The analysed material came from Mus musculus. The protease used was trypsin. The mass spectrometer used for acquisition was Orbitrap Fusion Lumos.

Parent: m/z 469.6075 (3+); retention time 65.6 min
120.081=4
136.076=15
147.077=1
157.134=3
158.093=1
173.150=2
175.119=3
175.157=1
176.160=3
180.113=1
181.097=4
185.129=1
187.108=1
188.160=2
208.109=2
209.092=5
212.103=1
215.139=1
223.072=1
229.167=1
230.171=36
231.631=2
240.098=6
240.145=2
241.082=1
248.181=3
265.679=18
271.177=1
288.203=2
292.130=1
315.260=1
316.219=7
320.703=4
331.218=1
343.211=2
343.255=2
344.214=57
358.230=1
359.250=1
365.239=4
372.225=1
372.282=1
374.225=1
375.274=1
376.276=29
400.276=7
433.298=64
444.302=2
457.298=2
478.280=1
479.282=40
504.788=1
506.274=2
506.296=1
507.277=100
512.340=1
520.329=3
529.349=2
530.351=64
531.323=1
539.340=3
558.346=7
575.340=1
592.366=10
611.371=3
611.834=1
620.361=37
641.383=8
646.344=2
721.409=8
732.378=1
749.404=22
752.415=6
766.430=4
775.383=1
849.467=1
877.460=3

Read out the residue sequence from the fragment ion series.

Precursor m/z 469.6075, charge 3+, neutral mass 1405.801 Da.

y ladder (C-terminus first), start = water + proton (19.018):
y1 376.276: +357.258 = K(+229.16)
y2 433.298: +57.022 = G
y3 530.351: +97.053 = P
Gap from the last y ion to MH+: 876.46 = a gap (residues unknown)

b ions, from the N-terminus, starting at a proton (1.007):
b1 344.214: +343.207 = N with the terminal +229.16
b2 507.277: +163.063 = Y
b3 620.361: +113.084 = L/I
b4 749.404: +129.043 = E
b5 877.460: +128.056 = Q
Whole peptide (MH+, less water) minus the last b ion: 511.34 = a gap (residues unknown)

Matched peptide: [+229.1629]-NYLEQPGK[+229.1629]. Calculated mass: 1405.797 Da. Note that the steps do not separate L from I.

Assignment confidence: 99%
What each peak is: 376.28 = y1+ +K[+229.1629], 433.30 = y2+ +G, 530.35 = y3+ +P, 265.68 = y3++, 344.21 = b1+ +[+229.1629]-N, 507.28 = b2+ +Y, 620.36 = b3+ +L, 749.40 = b4+ +E, 877.46 = b5+ +Q, 359.25 = y1-NH3+, 512.34 = y3-H2O+, 641.38 = y4-NH3+, 732.38 = b4-NH3+, 316.22 = a1+, 479.28 = a2+, 592.37 = a3+, 721.41 = a4+, 849.47 = a5+, 136.08 = immonium Y, 230.17 = cleaved tag